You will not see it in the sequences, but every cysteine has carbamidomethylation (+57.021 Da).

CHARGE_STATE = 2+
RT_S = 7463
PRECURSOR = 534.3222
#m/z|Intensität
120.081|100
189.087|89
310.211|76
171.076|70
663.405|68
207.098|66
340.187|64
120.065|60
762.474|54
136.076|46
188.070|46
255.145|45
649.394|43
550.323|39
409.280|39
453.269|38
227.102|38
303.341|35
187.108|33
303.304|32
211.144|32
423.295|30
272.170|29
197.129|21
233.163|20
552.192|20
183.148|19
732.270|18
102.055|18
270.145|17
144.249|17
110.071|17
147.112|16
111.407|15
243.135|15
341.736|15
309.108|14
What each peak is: [(102.06, "y1-H2O"), (120.07, "y1"), (183.15, "a2"), (189.09, "y2-H2O"), (207.10, "y2"), (211.14, "b2"), (310.21, "internal-PLV"), (340.19, "b3"), (409.28, "internal-PLVV"), (423.30, "internal-IPLV"), (453.27, "b4"), (550.32, "b5"), (649.39, "internal-PEIPLV"), (663.41, "b6"), (762.47, "b7")]
Interpretation: IPEIPLVVST
Reliability: 0.99
Formula: C50H86N10O15 | Calculated mass: 1066.6274 Da | Mass error: +2.3 ppm | Intensity explained: 52% | Backbone bonds with an ion: 8 of 9 | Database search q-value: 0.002 | Neutral mass: 1066.630 Da

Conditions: Digestion protease: trypsin. Spectra were acquired by HCD fragmentation.